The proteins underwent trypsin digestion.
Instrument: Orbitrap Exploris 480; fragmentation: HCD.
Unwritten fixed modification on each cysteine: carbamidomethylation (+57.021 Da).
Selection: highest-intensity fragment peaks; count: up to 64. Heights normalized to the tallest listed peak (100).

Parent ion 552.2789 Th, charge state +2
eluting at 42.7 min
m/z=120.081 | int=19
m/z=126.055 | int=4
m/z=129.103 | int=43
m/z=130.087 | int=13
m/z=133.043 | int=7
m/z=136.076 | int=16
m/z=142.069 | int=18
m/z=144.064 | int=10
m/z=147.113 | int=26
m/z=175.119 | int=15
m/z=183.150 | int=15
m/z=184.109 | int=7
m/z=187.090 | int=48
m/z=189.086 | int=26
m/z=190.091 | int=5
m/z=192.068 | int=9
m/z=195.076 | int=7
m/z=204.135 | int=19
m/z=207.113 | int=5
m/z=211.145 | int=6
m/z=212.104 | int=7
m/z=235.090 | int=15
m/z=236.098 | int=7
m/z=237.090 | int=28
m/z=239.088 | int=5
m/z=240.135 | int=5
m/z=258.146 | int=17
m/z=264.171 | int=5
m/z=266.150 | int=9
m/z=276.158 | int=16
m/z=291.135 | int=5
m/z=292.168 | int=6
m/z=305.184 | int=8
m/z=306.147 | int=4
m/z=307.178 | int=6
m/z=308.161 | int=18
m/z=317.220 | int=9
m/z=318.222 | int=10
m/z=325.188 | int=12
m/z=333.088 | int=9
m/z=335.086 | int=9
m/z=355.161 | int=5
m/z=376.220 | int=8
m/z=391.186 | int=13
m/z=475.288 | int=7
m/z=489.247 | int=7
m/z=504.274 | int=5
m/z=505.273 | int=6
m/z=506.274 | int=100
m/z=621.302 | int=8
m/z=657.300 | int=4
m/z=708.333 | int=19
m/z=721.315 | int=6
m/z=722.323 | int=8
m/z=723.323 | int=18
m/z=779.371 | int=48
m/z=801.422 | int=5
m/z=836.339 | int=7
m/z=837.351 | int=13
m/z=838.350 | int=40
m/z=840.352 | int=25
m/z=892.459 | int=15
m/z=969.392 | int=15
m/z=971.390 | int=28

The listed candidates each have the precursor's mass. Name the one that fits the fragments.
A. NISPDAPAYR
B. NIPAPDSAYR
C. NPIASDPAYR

(C)

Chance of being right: 99%
Annotated peaks:
mz,ion
506.274,y4
779.371,y7
708.333,y6
308.161,b3-NH3
136.076,Imm-Y
892.459,y8
175.119,y1
325.188,b3
621.302,y5
184.109,a2
195.076,b2-NH3
212.104,b2
489.247,y4-NH3
307.178,b3-H2O